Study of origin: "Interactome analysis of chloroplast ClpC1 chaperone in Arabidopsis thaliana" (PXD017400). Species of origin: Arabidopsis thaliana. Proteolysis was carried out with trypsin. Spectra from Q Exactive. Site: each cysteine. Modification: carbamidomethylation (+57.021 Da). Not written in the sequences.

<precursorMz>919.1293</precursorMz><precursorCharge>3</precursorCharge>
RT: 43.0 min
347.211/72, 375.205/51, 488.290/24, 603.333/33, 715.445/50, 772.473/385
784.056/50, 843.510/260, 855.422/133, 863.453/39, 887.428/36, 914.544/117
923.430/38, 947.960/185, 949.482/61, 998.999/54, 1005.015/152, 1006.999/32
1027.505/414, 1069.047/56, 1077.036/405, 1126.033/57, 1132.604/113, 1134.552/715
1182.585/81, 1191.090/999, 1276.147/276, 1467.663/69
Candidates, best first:
1. GFGILDVGYRSEEEAW(+31.99)AAGGSGILLR | low
Precursor neutral mass: 2754.366 Da
Annotated peaks: a4 at 347.21; b4 at 375.21; b5 at 488.29; y7 at 715.45; y8 at 772.47; y9 at 843.51; y10 at 914.54; y18(2+) at 999.00; y19(2+) at 1027.51; y20(2+) at 1077.04; y21-17(2+) at 1126.03; y11 at 1132.60; y21(2+) at 1134.55; y22-17(2+) at 1182.59; y22(2+) at 1191.09; y24(2+) at 1276.15